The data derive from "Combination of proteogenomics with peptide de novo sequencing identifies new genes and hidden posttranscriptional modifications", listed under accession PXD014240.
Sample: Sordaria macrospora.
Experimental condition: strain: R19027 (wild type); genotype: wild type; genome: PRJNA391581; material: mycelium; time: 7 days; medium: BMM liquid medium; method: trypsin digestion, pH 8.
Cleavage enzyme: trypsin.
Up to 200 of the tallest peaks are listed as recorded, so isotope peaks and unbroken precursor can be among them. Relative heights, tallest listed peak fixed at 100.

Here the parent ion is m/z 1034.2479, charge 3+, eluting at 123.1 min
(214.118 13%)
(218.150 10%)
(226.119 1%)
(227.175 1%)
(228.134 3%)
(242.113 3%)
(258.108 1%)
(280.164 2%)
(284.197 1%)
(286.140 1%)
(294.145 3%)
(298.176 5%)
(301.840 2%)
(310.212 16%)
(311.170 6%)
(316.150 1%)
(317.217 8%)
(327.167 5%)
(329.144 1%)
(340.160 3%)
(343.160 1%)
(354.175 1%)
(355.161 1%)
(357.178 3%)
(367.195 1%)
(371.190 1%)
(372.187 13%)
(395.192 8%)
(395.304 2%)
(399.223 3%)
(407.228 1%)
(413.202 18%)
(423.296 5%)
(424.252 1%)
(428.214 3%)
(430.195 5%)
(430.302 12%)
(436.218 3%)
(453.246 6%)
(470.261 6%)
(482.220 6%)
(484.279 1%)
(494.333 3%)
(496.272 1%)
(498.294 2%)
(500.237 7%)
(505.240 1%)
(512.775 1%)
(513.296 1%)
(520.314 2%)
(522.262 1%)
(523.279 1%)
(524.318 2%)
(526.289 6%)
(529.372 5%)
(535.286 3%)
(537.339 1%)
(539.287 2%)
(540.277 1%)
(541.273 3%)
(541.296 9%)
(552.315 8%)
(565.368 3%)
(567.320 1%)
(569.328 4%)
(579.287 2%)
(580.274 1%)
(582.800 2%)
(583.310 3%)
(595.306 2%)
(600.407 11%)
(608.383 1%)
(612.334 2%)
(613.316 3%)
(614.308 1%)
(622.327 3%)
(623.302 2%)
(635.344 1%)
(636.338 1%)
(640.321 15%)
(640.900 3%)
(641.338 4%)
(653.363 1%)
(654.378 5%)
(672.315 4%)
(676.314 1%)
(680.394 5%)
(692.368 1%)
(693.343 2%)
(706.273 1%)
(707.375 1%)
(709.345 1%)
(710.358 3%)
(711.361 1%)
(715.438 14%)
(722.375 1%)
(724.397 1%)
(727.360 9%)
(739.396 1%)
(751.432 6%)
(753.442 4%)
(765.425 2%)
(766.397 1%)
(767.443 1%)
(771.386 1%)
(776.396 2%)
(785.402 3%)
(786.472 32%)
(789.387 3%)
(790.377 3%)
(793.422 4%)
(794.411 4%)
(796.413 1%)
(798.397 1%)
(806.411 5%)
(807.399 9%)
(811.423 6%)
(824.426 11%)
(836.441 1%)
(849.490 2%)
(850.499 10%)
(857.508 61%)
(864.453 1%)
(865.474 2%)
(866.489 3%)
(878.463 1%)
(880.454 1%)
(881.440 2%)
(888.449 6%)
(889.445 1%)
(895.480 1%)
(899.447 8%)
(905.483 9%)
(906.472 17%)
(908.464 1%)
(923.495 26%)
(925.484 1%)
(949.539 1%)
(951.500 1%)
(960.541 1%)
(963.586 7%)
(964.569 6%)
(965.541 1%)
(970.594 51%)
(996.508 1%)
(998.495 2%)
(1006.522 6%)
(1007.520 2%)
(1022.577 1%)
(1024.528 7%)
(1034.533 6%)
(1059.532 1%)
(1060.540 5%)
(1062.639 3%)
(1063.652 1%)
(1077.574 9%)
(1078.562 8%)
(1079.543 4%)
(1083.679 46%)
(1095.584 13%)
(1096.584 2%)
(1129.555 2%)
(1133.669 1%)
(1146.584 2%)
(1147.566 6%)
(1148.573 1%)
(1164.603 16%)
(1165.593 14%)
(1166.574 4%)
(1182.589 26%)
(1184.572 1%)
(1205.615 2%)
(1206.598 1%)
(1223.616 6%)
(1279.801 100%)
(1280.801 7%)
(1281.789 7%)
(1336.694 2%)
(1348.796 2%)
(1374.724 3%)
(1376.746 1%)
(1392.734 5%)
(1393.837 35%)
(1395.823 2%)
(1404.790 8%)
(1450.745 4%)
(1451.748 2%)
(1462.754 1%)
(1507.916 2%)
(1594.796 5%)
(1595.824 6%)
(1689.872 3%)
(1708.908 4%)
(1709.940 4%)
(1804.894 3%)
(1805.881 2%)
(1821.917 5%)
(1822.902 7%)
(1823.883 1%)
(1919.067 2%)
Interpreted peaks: y2 +AK 218.150, y3 +V 317.217, y4 +L 430.302, y5 +V 529.372, y6 +A 600.407, y7 +D 715.438, y8 +A 786.472, y9 +A 857.508, y10 +L 970.594, y11 +L 1083.679, y13 +PV 1279.801, y14 +N 1393.837, b2 +NV 214.118, b4 +GT 372.187, b6 +PA 540.277, b9 +GNL 824.426, b10 +V 923.495, b11 +T 1024.528, b12 +A 1095.584, b15 +SPI 1392.734, b17 +SD 1594.796, b19 +LN 1821.917, b4-H2O 354.175, b4-NH3 355.161, b6-H2O 522.262, b7-H2O 579.287, b7-NH3 580.274, b9-H2O 806.411, b9-NH3 807.399, b10-H2O 905.483, b10-NH3 906.472, b11-H2O 1006.522, b12-H2O 1077.574, b12-NH3 1078.562, b13-H2O 1164.603, b15-H2O 1374.724, b16-NH3 1462.754, b18-H2O 1689.872, b19-NH3 1804.894, internal PAG 226.119, internal LL 227.175, internal NL 228.134, internal AAD 258.108, internal SPI-H2O 280.164, internal AVL 284.197, internal DAV 286.140, internal SPI 298.176, internal PVL 310.212, internal NPV 311.170, internal ISD 316.150, internal GTPA 327.167, internal AADA 329.144, internal PAGN 340.160, internal DLN 343.160, internal TASP 357.178, internal LAAD 371.190, internal DAVL 399.223, internal PISD 413.202, internal PVLL 423.296, internal LNPV 424.252, internal SDLN 430.195, internal PAGNL 453.246, internal PVLLA 494.333, internal PISDL 526.289, internal PAGNLV 552.315, internal PVLLAA 565.368, b11-H2O isotope 1007.520, b12 isotope 1096.584, y13 isotope 1280.801
Match: NVGTPAGNLVTASPISDLNPVLLAADAVLVAK, 0.99
Mass error: +1.3 ppm
Explained intensity: 63%
Protein match: xanthine dehydrogenase (SMACR_04084, A0A8S8ZLZ7)
Protein positions: 375-406
Species: Sordaria macrospora
Neutral mass: 3099.722 Da
Order not shown by the fragments: N1-V2, G3-T4, P5-A6, G7-L9, S13-I15, S16-D17, P20-V21, A31-K32